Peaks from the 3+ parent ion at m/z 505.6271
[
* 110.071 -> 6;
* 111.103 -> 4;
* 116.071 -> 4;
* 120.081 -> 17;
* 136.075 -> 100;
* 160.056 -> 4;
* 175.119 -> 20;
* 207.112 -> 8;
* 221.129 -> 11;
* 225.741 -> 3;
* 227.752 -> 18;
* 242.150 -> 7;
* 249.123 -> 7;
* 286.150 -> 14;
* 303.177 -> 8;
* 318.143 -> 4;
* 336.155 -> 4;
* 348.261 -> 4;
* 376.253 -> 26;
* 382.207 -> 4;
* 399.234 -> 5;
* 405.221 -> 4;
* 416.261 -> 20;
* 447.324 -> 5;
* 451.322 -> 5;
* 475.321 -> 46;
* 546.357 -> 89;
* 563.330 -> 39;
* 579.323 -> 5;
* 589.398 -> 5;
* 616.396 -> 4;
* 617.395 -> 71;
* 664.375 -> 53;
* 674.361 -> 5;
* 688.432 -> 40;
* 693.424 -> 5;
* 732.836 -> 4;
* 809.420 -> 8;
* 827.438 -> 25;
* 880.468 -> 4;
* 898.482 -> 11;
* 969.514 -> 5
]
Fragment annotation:
y1 175.119
y2 303.177
y3 416.261
y4 563.330
y5 664.375
y6 827.438
y7 898.482
y8 969.514
b1 376.253
b2 475.321
b3 546.357
b4 617.395
b5 688.432
y2-NH3 286.150
y3-NH3 399.234
y6-H2O^2 405.221
y7-H2O 880.468
a2 447.324
a4 589.398
int TF-CO 221.129
int LQ 242.150
int TF 249.123
int AYT-H2O 318.143
int AYT 336.155
immonium F 120.081
immonium Y 136.075
Possible peptides:
- (tmtpro)-AVAAAYTFLQR, probability 99%
Molecular formula: C64[13C]7H112N16[15N]2O18
Precursor mass error: +1.1 ppm
Explained intensity: 88%
Measured neutral mass: 1513.859 Da
Order not fixed by the main ion series: none

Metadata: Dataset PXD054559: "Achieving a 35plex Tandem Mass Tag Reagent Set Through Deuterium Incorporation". This sample is of Homo sapiens origin. Recorded for this sample: material: cells. Proteins were subjected to digestion with trypsin. Fragment ions were generated by HCD.